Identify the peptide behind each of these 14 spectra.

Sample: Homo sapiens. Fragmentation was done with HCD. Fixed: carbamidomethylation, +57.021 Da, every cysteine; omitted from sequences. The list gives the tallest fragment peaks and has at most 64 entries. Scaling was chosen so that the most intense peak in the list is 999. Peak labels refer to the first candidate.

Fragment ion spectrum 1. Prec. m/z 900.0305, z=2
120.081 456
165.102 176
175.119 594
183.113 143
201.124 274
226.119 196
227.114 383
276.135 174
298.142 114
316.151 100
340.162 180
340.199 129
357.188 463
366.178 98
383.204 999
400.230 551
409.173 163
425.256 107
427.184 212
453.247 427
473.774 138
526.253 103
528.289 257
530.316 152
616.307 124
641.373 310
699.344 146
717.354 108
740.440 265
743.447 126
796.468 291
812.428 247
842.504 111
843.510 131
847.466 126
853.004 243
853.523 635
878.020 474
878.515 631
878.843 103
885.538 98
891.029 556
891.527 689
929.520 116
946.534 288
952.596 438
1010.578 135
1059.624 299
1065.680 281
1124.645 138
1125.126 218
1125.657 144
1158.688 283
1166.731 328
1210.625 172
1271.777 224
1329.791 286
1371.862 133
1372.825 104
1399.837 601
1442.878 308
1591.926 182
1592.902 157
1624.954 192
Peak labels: y1+ +R (175.119), y3+ +PQ (400.230), y4+ +Q (528.289), y5+ +L (641.373), y6+ +V (740.440), y7+ +L (853.523), y8+ +V (952.596), y9+ +L (1065.680), y10+ +T (1166.731), y11+ +Y (1329.791), y12+ +L (1442.878), y14++ +SR (843.510), b3+ +(ac)-ASR (357.188), b7+ (847.466), b8+ +V (946.534), b8++ (473.774), b9+ +L (1059.624), b9++ (530.316), b10+ +V (1158.688), b11+ +L (1271.777), b12+ +Q (1399.837), b14+ +PQ (1624.954), y3-NH3+ (383.204), b3-NH3+ (340.162), b4-NH3+ (453.247), b5-NH3+ (616.307), b6-NH3+ (717.354), b8-NH3+ (929.520), p-H2O++ (891.029), p-NH3++ (891.527), int QP (226.119)
Interpretation: (ac)-ASRLYTLVLVLQPQR (0.99)
Mass error: -0.0 ppm
Bond coverage: 12 of 14

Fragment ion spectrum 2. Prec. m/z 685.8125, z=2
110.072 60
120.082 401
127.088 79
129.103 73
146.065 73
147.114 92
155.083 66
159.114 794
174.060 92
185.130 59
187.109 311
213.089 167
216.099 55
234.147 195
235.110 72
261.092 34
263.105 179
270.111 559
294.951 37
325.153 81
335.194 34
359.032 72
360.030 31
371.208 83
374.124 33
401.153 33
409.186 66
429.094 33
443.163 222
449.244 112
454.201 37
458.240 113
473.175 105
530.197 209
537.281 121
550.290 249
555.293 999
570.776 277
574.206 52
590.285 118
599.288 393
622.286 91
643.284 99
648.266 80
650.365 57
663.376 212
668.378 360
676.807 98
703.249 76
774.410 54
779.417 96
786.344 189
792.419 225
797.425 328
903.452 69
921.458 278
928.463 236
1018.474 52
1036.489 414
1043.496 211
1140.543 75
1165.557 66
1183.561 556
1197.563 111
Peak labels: y1+ +K (147.114), y2+ +S (234.147), y3+ +H (371.208), y4+ +S (458.240), y5+ +P (555.293), y6+ +L (668.378), y7+ +E (797.425), y8+ +M (928.463), y9+ +D (1043.496), y10+ +P (1140.543), y10++ (570.776), y11+ +G (1197.563), y11++ (599.288), b1+ +(ac)-M (174.060), b4+ +GPD (443.163), b5+ +M (574.206), b6+ +E (703.249), y1-H2O+ (129.103), y5-H2O+ (537.281), y6-H2O+ (650.365), y7-H2O+ (779.417), y11-H2O++ (590.285), a1+ (146.065), p-H2O++ (676.807), int GP-CO (127.088), int GP (155.083), int PD (213.089), int ME (261.092), int GPD (270.111), int GPDM (401.153), int PSHS (409.186), int PDME (473.175), imm H (110.072)
Interpretation: (ac)-MGPDMELPSHSK (0.99)
Mass error: +7.2 ppm
Bond coverage: 11 of 11

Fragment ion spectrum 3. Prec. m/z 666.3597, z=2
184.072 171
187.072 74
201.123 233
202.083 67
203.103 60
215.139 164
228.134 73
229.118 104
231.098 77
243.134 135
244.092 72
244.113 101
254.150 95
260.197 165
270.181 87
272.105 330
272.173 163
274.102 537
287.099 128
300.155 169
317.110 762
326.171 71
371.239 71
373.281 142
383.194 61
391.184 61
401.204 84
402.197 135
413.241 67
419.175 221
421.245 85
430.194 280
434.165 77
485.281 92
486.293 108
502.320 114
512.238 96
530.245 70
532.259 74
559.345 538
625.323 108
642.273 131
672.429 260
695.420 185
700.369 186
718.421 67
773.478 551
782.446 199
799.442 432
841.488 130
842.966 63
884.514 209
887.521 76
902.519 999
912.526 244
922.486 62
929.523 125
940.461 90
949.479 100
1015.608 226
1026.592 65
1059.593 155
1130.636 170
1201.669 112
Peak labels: y2+ +LK (260.197), y3+ +I (373.281), y4+ +E (502.320), y5+ +G (559.345), y6+ +I (672.429), y7+ +T (773.478), y8+ +E (902.519), y9+ +I (1015.608), y10+ +D (1130.636), y11+ +A (1201.669), b2+ +(carb)-SA (202.083), b3+ +D (317.110), b4+ +I (430.194), y8-H2O+ (884.514), b2-H2O+ (184.072), b6-H2O+ (642.273), a4+ (402.197), int AD (187.072), int DI-CO (201.123), int ET-CO (203.103), int TI (215.139), int DI (229.118), int ET (231.098), int IE (243.134), int ADI (300.155), int ETIG (401.204), int IGEI (413.241)
Interpretation: (carb)-SADIETIGEILK (0.99)
Mass error: +5.1 ppm
Bond coverage: 10 of 11

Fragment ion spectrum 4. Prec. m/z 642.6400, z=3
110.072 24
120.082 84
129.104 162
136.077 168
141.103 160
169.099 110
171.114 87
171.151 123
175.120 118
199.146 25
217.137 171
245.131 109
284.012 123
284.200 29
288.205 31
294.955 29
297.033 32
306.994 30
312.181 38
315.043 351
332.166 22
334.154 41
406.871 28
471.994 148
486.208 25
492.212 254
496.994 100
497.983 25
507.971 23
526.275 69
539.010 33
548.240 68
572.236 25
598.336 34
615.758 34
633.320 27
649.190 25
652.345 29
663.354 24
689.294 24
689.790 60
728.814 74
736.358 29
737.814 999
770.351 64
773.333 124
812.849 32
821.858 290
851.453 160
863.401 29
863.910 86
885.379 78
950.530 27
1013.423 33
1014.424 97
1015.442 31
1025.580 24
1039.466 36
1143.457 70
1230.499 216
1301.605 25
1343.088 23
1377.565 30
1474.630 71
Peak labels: y1+ +R (175.120), y2+ +H (312.181), y4+ +DV (526.275), y6+ +ED (770.351), y7+ +D (885.379), y8+ +E (1014.424), y9+ +E (1143.457), y9++ (572.236), y10+ +S (1230.499), y10++ (615.758), y11+ +F (1377.565), y11++ (689.294), y12+ +P (1474.630), y12++ (737.814), y13++ +A (773.333), y14++ +P (821.858), y14+++ (548.240), b2+ +LG (171.114), b3+ +L (284.200), y12-H2O++ (728.814), y14-H2O++ (812.849), int PA-CO (141.103), int PA (169.099), int PF-CO (217.137), int PF (245.131), int PFS (332.166), imm H (110.072), imm F (120.082)
Interpretation: LGLPAPFSEEDEDDVHR (0.99)
Mass error: +9.3 ppm
Bond coverage: 13 of 16

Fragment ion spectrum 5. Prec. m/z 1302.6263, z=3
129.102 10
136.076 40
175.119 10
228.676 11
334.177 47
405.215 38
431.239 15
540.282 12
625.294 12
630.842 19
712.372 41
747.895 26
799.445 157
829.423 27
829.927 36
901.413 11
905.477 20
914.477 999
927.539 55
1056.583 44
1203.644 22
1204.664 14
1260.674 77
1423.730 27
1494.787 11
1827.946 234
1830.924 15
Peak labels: y1+ +R (175.119), y3+ +QQ (431.239), y7+ (799.445), y8+ +K (927.539), y9+ +E (1056.583), y10+ +F (1203.644), y11+ +G (1260.674), y11++ (630.842), y12+ +Y (1423.730), y12++ (712.372), y13+ +A (1494.787), y13++ (747.895), y14++ +Y (829.423), y16+ +GI (1827.946), y16++ (914.477), y16-H2O++ (905.477), int GIY (334.177), int FEK (405.215), imm Y (136.076), y14++ 13C (829.927)
Interpretation: NEIVDSFDDMNLSESLLRGIYAYGFEKPSAIQQR (0.90)
Mass error: -9.5 ppm
Bond coverage: 11 of 33

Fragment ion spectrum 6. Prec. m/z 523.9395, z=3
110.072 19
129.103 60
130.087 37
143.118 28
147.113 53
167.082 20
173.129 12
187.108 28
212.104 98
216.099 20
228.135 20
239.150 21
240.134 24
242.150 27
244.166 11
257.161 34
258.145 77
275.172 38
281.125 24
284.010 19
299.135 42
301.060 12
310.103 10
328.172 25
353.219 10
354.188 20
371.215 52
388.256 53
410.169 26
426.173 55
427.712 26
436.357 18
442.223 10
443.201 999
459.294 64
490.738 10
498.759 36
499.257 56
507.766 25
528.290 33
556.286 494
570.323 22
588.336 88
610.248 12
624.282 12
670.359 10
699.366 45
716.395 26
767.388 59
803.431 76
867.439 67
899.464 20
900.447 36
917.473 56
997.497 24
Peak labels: y1+ +K (147.113), y2+ +Q (275.172), y3+ +L (388.256), y4+ +A (459.294), y5+ +E (588.336), y6+ +Q (716.395), y7+ +S (803.431), y8+ +N (917.473), y9++ +P (507.766), b4+ (328.172), b5+ +D (443.201), b6+ +L (556.286), b8+ +PN (767.388), b9++ +S (427.712), y1-H2O+ (129.103), y1-NH3+ (130.087), y2-H2O+ (257.161), y2-NH3+ (258.145), y5-H2O+ (570.323), y6-NH3+ (699.366), y8-H2O+ (899.464), y8-NH3+ (900.447), y9-NH3+ (997.497), y9-H2O++ (498.759), y9-NH3++ (499.257), b5-NH3+ (426.173), a6+ (528.290), int PN (212.104), int SQ (216.099), int LQ (242.150), int PNS-H2O (281.125), int PNS (299.135)
Interpretation: RGGGDLPNSQEALQK (0.99)
Mass error: +3.8 ppm
Bond coverage: 11 of 14

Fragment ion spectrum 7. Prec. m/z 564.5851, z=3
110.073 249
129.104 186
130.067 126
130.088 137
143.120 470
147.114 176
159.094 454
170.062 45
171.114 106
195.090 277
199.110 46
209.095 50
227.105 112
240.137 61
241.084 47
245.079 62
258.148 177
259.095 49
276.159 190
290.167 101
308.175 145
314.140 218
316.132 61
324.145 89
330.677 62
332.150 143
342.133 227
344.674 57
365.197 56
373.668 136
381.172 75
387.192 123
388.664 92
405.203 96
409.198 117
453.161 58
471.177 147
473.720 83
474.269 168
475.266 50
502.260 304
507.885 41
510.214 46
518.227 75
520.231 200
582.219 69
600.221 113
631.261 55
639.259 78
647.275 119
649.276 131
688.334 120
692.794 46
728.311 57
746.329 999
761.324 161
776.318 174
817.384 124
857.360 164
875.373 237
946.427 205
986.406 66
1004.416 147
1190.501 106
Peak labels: y1+ +K (147.114), y2+ +E (276.159), y3+ +E (405.203), y4+ +D (520.231), y5+ +E (649.276), y6+ +P (746.329), y6++ (373.668), y7+ +E (875.373), y8+ +E (1004.416), y9+ +W (1190.501), y11++ +GH (692.794), y12++ +H (761.324), y12+++ (507.885), b2+ +AV (171.114), b3+ +H (308.175), b4+ +G (365.197), b5+ +H (502.260), b6+ +W (688.334), b6++ (344.674), b7+ +E (817.384), b7++ (409.198), b8+ +E (946.427), b8++ (473.720), y1-H2O+ (129.104), y1-NH3+ (130.088), y2-H2O+ (258.148), y3-H2O+ (387.192), y5-H2O+ (631.261), y5-H2O++ (316.132), y7-H2O+ (857.360), y8-H2O+ (986.406), b3-H2O+ (290.167), a2+ (143.120), int HG (195.090), int EP-CO (199.110), int EP-H2O (209.095), int EP (227.105), int EE-H2O (241.084), int ED (245.079), int EE (259.095), int HGH (332.150), int PED (342.133), int GHW (381.172), int EPED (471.177), int GHWE (510.214), int PEDEE (600.221), imm H (110.073), imm W (159.094)
Interpretation: AVHGHWEEPEDEEK (0.99)
Mass error: +6.6 ppm
Bond coverage: 12 of 13

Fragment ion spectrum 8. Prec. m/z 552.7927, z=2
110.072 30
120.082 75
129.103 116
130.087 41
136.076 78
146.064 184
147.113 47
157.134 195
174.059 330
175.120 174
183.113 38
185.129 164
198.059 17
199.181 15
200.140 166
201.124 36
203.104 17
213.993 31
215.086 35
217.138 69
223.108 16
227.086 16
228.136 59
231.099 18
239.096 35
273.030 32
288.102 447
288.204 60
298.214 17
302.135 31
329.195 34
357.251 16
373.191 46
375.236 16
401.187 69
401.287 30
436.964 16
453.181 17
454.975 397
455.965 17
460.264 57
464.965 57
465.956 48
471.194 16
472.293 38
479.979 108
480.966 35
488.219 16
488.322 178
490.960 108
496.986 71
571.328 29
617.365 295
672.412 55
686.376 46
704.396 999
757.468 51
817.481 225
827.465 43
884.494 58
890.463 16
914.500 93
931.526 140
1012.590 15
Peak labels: y1+ +R (175.120), y2+ +L (288.204), y3+ +L (401.287), y4+ +S (488.322), y5+ +E (617.365), y6+ +S (704.396), y7+ +L (817.481), y8+ +N (931.526), b1+ +(ac)-M (174.059), b2+ +N (288.102), b3+ +L (401.187), b4+ +S (488.219), y8-NH3+ (914.500), b4-NH3+ (471.194), a1+ (146.064), a3+ (373.191), int LS-H2O (183.113), int NL-CO (200.140), int LS (201.124), int NL (228.136)
Interpretation: (ac)-MNLSESLLR (0.99)
Mass error: +5.7 ppm
Bond coverage: 8 of 8

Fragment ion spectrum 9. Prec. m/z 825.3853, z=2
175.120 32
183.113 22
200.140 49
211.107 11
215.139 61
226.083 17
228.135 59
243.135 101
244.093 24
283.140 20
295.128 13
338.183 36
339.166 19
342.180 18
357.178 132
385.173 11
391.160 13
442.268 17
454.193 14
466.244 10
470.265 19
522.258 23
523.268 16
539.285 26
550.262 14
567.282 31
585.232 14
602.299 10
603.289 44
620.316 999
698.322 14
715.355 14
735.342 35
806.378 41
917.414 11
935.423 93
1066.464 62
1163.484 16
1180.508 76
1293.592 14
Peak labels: y1+ +R (175.120), y2+ +Y (338.183), y3+ +Q (466.244), y4+ +G (523.268), y5+ +P (620.316), y6+ +D (735.342), y7+ +A (806.378), y8+ +E (935.423), y9+ +M (1066.464), y10+ +N (1180.508), y11+ +L (1293.592), b2+ +IE (243.135), b3+ +N (357.178), b4+ +L (470.265), y5-NH3+ (603.289), y8-H2O+ (917.414), y10-NH3+ (1163.484), b3-H2O+ (339.166), b5-NH3+ (567.282), b6-NH3+ (698.322), a2+ (215.139), a4+ (442.268), int NL-CO (200.140), int EN-H2O (226.083), int NL (228.135), int EN (244.093), int PGQ (283.140), int NLN (342.180)
Interpretation: IENLNMEADPGQYR (0.99)
Mass error: +2.7 ppm
Bond coverage: 12 of 13

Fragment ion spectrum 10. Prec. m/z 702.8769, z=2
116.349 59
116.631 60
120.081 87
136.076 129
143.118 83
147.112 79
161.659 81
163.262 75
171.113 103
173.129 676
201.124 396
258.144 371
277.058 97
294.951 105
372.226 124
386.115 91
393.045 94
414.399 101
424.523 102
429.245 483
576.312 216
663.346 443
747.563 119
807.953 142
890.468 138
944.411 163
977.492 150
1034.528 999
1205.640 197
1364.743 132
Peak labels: y1+ +K (147.112), y4+ +PGA (372.226), y5+ +G (429.245), y6+ +F (576.312), y7+ +S (663.346), y9+ +NL (890.468), y10+ +S (977.492), y11+ +G (1034.528), b2+ +SL (201.124), b3+ +G (258.144), a2+ (173.129), int LG-CO (143.118), int LG (171.113), imm F (120.081)
Interpretation: SLGLGSNLSFGPGAK (0.99)
Mass error: -1.2 ppm
Bond coverage: 10 of 14

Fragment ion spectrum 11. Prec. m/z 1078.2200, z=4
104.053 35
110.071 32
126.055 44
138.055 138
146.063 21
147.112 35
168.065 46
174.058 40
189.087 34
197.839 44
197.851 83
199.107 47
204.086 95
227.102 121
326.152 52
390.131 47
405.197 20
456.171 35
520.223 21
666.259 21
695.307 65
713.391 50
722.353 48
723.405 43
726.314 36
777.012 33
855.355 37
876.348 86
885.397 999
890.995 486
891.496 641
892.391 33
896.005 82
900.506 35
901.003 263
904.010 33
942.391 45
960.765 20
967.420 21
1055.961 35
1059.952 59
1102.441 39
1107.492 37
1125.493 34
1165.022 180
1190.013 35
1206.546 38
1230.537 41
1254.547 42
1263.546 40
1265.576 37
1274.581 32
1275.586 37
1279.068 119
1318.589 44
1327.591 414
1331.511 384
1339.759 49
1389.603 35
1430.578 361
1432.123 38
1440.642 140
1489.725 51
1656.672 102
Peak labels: y1+ +K (147.112), y3+ +EE (405.197), y4+ +D (520.223), y8+ (892.391), y11+ +RPE (1274.581), y12+ +D (1389.603), y12++ (695.307), y19++ (1059.952), y21++ +PI (1165.022), y21+++ (777.012), y22++ +M (1230.537), y23++ +P (1279.068), y24++ +P (1327.591), y24+++ (885.397), y26++ +PE (1440.642), y26+++ (960.765), b1+ +(ac)-M (174.058), b3+ +DT (390.131), b7+ (876.348), b9+ +PE (1102.441), b11+ +ND (1331.511), b11++ (666.259), b12+ +V (1430.578), b14+ +PE (1656.672), y20-H2O++ (1107.492), y24-H2O++ (1318.589), y26-NH3++ (1432.123), a1+ (146.063), int TS (189.087), int PE-CO (199.107), int PE (227.102), int PPM (326.152), int PEND (456.171), imm M (104.053), y11+ 13C (1275.586)
Interpretation: (ac)-MDTSENRPENDVPEPPMPIADQVSNDDRPEGSVEDEEK (0.90)
Mass error: -0.9 ppm
Bond coverage: 17 of 37

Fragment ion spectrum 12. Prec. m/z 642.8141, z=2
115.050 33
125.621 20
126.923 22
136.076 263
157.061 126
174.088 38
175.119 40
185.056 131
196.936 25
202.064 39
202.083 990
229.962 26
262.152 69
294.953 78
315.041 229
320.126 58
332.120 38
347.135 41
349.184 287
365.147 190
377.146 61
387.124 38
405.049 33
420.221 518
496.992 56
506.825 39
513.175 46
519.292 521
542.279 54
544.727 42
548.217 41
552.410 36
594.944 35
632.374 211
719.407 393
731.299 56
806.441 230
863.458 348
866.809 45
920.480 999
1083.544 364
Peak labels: y1+ +R (175.119), y2+ +S (262.152), y3+ +S (349.184), y4+ +A (420.221), y5+ +V (519.292), y6+ +L (632.374), y7+ +S (719.407), y8+ +S (806.441), y9+ +G (863.458), y10+ +G (920.480), y11+ +Y (1083.544), y11++ (542.279), b2+ +SN (202.083), b3+ +Y (365.147), b2-NH3+ (185.056), b3-H2O+ (347.135), a2+ (174.088), int GG (115.050), imm Y (136.076)
Interpretation: SNYGGSSLVASSR (0.99)
Mass error: +2.4 ppm
Bond coverage: 11 of 12

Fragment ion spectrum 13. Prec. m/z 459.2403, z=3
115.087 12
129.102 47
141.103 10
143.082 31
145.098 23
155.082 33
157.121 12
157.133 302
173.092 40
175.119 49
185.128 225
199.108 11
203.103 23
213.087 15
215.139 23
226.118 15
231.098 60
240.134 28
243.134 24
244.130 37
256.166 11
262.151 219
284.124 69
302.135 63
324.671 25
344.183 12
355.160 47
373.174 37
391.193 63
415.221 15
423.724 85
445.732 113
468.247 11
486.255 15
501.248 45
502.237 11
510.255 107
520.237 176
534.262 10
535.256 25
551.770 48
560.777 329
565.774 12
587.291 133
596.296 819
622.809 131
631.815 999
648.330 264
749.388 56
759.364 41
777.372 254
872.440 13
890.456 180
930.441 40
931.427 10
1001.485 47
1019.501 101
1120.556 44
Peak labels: y1+ +R (175.119), y2+ +S (262.151), y3+ +E (391.193), y4+ +E (520.237), y5+ +K (648.330), y5++ (324.671), y6+ +E (777.372), y7+ +L (890.456), y7++ (445.732), y8+ +E (1019.501), y8++ (510.255), y9+ +T (1120.556), y9++ (560.777), y10++ +A (596.296), y11++ +A (631.815), b2+ +IA (185.128), b3+ +A (256.166), b5+ +TE (486.255), y6-H2O+ (759.364), y7-H2O+ (872.440), y8-H2O+ (1001.485), y8-H2O++ (501.248), y9-H2O++ (551.770), y10-H2O++ (587.291), y11-H2O++ (622.809), b5-H2O+ (468.247), a2+ (157.133), int AA-CO (115.087), int AA (143.082), int AT-CO (145.098), int AT-H2O (155.082), int AT (173.092), int TE-CO (203.103), int TE-H2O (213.087), int EL-CO (215.139), int AAT-H2O (226.118), int TE (231.098), int EL (243.134), int AAT (244.130), int ATE-H2O (284.124), int ATE (302.135), int TEL (344.183), int AATE (373.174), int ATEL (415.221)
Interpretation: IAATELEKEESR (0.99)
Mass error: -0.0 ppm
Bond coverage: 11 of 11

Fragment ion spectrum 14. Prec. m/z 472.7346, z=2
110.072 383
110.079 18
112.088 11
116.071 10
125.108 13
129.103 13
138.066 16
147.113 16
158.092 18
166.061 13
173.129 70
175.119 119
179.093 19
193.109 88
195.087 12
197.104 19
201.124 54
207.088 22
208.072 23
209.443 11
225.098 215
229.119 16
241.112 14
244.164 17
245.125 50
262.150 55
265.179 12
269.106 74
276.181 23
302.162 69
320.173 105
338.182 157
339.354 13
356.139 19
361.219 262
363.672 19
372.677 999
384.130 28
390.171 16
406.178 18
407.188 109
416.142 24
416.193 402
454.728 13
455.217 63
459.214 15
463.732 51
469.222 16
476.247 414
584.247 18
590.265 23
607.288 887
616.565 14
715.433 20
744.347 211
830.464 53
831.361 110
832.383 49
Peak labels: y1+ +R (175.119), y2+ +S (262.150), y3+ +V (361.219), y4+ +D (476.247), y5+ +M (607.288), y6+ +H (744.347), y6++ (372.677), y7++ +S (416.193), b2+ +LS (201.124), b3+ +H (338.182), b4+ +M (469.222), b5+ +D (584.247), y1-NH3+ (158.092), y2-NH3+ (245.125), y5-NH3+ (590.265), y6-H2O++ (363.672), y7-H2O++ (407.188), b3-H2O+ (320.173), a2+ (173.129), p-H2O++ (463.732), int SH-CO (197.104), int SH-H2O (207.088), int SH (225.098), int HM-CO (241.112), int HM (269.106), int SHM (356.139), imm H (110.072), imm R-NH3 (112.088)
Interpretation: LSHMDVSR (0.99)
Mass error: +0.1 ppm
Bond coverage: 7 of 7